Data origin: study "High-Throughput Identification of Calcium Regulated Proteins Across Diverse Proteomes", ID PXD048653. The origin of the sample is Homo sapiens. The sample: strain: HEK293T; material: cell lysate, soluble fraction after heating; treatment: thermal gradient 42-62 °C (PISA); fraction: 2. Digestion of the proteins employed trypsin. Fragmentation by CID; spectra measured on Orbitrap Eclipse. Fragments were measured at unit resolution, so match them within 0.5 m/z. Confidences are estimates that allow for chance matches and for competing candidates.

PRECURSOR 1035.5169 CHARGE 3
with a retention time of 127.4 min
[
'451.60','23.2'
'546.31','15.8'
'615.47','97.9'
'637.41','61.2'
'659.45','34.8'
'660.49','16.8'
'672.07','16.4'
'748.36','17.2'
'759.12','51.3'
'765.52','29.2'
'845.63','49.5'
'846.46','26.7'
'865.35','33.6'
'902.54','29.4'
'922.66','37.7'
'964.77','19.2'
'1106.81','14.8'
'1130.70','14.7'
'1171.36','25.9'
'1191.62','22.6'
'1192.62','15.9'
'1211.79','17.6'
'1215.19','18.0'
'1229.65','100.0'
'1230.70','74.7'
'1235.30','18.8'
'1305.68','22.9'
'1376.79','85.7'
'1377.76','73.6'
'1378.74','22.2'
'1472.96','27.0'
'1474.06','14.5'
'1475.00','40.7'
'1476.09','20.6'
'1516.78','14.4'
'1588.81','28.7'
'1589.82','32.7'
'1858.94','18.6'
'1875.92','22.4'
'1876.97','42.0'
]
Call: [+304.2071]-LQLWWC[+57.0215]GGAPDSSIPDDHQGEK[+304.2071]
Assignment confidence: near certain
Chemical formula: C125[13C]14H208N32[15N]4O42S | Calculated mass: 3103.5319 Da | Precursor error: -1.0 ppm | Intensity explained: 75% | From protein: Telomerase Cajal body protein 1 (WRAP53, Q9BUR4) | Location: 514-535 | Precursor neutral mass: 3103.529 Da | Residues whose order the peaks leave open: L1-Q2, W5-C6, P10-D11, P15-D17, G20-K22
Ion assignments:
mz,ion
546.31,b2
615.47,y8^2+
637.41,y3
659.45,b3
660.49,b3 13C
672.07,y9^2+
748.36,y4-NH3 or y18-H2O^3+
759.12,y11^2+
765.52,y4
845.63,b4
846.46,b4 13C
865.35,y13^2+
902.54,y5
1130.70,y18^2+
1191.62,b6
1192.62,b6 13C
1229.65,y8
1230.70,y8 13C
1305.68,b8
1376.79,b9
1377.76,b9 13C
1516.78,y11
1588.81,b11
1589.82,b11 13C
1858.94,b14-NH3
1875.92,b14